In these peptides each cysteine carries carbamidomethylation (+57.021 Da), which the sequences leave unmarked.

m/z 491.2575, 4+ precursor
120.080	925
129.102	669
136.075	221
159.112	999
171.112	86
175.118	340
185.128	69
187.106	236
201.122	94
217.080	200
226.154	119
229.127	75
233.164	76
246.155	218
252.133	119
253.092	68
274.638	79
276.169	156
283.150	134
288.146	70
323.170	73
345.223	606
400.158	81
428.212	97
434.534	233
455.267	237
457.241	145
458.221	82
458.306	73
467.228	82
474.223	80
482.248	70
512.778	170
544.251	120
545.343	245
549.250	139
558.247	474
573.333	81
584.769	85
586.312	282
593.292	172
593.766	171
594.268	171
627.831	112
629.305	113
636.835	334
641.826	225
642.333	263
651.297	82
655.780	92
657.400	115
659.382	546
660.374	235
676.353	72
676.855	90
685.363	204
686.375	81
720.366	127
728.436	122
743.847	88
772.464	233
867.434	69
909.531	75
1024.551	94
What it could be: {"FKTDTPTFDHINSLVAR": "99%"}
Mods: none
Molecular formula: C88H136N24O27
Calculated monoisotopic mass: 1961.0007 Da
Precursor mass error: +0.1 ppm
Matched intensity: 50%
Bonds covered: 13 of 16
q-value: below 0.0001
Organism: Caenorhabditis elegans
Peak annotations:
F immonium 120.08
internal-VA 171.11
y1 175.12
internal-SL 201.12
internal-TD 217.08
y2-NH3 229.13
y2 246.16
internal-DH 253.09
b2 276.17
b5-H2O++ 288.15
y3 345.22
internal-FDH 400.16
y8++ 455.27
y12+++ 457.24
y4 458.31
y9++ 512.78
y5 545.34
y10++ 586.31
b5 593.29
y11-H2O++ 627.83
y11++ 636.84
y6 659.38
y12-H2O++ 676.35
y12-NH3++ 676.86
y12++ 685.36
b13-H2O++ 743.85
y7 772.46
y8 909.53
y9 1024.55

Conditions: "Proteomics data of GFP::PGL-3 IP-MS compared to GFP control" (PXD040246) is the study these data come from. Species sampled: Caenorhabditis elegans. Sample conditions: material: embryos; treatment: heat stress (26 °C); extract: GFP-Trap immunoprecipitation. Proteolysis: trypsin. The spectra come from Orbitrap Exploris 480, and fragmentation was by HCD.